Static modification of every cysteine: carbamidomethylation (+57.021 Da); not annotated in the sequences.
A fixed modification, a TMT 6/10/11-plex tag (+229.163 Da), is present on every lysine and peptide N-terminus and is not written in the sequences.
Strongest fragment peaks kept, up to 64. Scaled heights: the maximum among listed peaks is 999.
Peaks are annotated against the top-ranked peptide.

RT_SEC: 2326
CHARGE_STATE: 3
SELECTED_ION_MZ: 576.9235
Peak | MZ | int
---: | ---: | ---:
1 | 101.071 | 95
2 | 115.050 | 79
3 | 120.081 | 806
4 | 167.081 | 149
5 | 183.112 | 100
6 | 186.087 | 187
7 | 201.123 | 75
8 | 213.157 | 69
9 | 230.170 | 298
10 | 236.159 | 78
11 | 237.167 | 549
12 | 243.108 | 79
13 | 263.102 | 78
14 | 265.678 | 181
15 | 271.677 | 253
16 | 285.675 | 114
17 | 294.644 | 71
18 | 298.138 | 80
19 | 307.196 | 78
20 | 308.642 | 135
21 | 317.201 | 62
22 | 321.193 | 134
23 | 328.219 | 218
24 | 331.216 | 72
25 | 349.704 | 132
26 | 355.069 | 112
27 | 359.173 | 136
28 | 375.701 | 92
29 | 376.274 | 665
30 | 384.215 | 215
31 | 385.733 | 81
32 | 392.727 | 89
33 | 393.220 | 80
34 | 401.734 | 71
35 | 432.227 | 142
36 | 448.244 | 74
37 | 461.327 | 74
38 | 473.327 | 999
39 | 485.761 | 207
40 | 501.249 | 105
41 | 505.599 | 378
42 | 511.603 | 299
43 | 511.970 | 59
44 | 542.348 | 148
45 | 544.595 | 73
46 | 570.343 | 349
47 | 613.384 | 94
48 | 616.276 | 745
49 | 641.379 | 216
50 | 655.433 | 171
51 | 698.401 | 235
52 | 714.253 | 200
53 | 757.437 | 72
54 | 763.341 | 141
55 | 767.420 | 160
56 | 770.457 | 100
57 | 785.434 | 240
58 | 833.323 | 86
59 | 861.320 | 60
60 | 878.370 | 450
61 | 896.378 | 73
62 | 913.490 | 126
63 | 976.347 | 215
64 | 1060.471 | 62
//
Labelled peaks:
376.274 → y1+ +K
473.327 → y2+ +P
237.167 → y2++
317.201 → b1+ +S
432.227 → b2+ +D
714.253 → b4+ +S[Phospho]D
861.320 → b5+ +F
976.347 → b6+ +D
542.348 → y3-H3PO4+
271.677 → y3-H3PO4++
655.433 → y4-H3PO4+
328.219 → y4-H3PO4++
770.457 → y5-H3PO4+
385.733 → y5-H3PO4++
501.249 → b3-H3PO4+
616.276 → b4-H3PO4+
763.341 → b5-H3PO4+
878.370 → b6-H3PO4+
833.323 → a5+
263.102 → DF internal
120.081 → imm. F
230.170 → tag ion
Suggested sequence: SDS[Phospho]DFDLS[Phospho]PK
Confidence in the match: secure, 99%
Could also be: none in contention
Calculated mass: 1727.7462 Da
Precursor mass error: +1.4 ppm
Share of listed intensity explained: 54%
Bond coverage: 7 of 9
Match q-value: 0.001
Neutral mass: 1727.749 Da
Order taken from the database: S3-D4, L7-S8

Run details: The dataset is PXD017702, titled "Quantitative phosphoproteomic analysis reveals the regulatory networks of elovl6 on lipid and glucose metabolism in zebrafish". The sample was obtained from Danio rerio. Experimental condition: material: liver; extract: IMAC phosphopeptide enrichment; tmt mix: wild type and elovl6 knockout livers. Peptides were produced with trypsin as the protease. MS instrument: Q Exactive Plus | fragmentation: HCD.